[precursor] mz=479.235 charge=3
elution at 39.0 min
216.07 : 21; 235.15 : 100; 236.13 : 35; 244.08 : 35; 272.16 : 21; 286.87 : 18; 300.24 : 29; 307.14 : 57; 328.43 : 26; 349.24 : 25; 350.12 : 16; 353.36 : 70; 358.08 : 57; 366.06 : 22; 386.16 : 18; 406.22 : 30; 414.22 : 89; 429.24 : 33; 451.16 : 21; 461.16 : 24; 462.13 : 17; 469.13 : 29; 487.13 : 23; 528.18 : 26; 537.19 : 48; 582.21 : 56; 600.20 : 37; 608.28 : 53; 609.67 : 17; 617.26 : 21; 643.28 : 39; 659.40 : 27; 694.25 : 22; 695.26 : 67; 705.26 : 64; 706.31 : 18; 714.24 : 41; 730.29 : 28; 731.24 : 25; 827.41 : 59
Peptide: TFHTLMPAMVC[Carbamidomethyl]K
How sure: 0.99
Competing matches: -
Mods: carbamidomethylation on C11
Formula: C63H102N16O16S3
Explained intensity: 38%
Protein match: Glutathione hydrolase-like YwrD proenzyme (ywrD, O05218)
Organism: Bacillus subtilis
Order not shown by the fragments: T1-H3, C11-K12
Annotation:
ion	m/z
b4++	244.08
y2	307.14
y6++	353.36
a3	358.08
b6++	366.06
b3	386.16
y3	406.22
b4-H2O	469.13
b4	487.13
y4	537.19
b5	600.20
y5	608.28
y6	705.26
y6 iso1	706.31

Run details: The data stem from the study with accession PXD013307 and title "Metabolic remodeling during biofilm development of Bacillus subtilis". This sample is of Bacillus subtilis subsp. subtilis NCIB 3610 = ATCC 6051 = DSM 10 origin. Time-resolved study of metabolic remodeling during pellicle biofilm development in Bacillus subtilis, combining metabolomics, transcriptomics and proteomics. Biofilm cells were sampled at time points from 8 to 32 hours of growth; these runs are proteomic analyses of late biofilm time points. Sample details: strain: NCIB 3610; material: pellicle biofilm cells; time: 32 h. Protease used: trypsin. Dissociation method: HCD. Expect fragment mass errors of up to 0.5 m/z.